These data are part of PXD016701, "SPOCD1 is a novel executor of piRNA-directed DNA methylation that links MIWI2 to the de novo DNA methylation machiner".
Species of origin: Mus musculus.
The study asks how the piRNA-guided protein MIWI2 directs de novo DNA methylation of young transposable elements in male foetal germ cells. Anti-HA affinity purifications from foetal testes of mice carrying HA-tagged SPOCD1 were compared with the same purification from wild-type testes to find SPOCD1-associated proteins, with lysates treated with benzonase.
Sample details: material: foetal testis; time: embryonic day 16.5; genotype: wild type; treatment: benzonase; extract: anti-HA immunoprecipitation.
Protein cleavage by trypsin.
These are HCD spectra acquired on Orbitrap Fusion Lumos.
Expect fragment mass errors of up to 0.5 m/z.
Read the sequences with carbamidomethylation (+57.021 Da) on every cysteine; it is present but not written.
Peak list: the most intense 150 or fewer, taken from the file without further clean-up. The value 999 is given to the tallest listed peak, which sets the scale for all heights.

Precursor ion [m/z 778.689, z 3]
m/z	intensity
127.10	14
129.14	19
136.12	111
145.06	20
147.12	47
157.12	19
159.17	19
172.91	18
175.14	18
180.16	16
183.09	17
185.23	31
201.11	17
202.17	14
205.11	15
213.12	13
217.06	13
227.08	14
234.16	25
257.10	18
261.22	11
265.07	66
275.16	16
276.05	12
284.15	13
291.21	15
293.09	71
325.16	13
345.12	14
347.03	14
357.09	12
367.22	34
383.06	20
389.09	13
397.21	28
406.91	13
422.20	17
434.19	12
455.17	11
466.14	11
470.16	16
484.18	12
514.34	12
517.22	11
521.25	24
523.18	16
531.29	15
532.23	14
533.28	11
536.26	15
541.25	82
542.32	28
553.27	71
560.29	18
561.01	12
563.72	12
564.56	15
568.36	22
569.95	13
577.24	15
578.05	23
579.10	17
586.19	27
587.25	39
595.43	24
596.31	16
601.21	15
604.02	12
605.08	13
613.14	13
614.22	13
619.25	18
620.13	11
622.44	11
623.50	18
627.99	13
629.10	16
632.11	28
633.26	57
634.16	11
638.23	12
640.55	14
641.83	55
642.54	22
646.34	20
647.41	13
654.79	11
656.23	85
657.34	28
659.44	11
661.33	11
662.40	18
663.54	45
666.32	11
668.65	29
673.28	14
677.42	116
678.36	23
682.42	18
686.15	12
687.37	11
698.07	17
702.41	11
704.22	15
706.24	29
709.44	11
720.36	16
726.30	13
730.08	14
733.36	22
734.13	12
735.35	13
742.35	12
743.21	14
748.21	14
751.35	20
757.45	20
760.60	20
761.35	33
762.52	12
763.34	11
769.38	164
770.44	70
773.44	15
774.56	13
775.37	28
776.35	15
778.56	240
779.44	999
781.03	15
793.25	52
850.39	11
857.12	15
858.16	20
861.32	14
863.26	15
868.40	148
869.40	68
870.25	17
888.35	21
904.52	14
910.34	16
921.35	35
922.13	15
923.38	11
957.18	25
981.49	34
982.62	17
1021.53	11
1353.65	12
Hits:
  YEEAERDCTQAIVLDGSYSK [secure, 99%]
PTMs: only the fixed ones
Calculated monoisotopic mass: 2333.0482 Da
Backbone bonds with an ion: 13 of 19
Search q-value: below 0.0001
Protein's organism: Mus musculus
Neutral mass: 2333.045 Da
Interpreted peaks:
136.12  Y immonium
147.12  y1
217.06  y2-NH3
234.16  y2
265.07  a2
293.09  b2
397.21  y3
422.20  b3
466.14  y4-H2O
484.18  y4
541.25  y5
542.32  y5 13C
638.23  y6-H2O
656.23  y6
657.34  y6 13C
677.42  b11++
751.35  y7-H2O
769.38  y7
770.44  y7 13C
850.39  y8-H2O
857.12  y15++
868.40  y8
869.40  y8 13C
921.35  y16++
957.18  y17++
981.49  y9
982.62  y9 13C
1021.53  y18++
1353.65  b11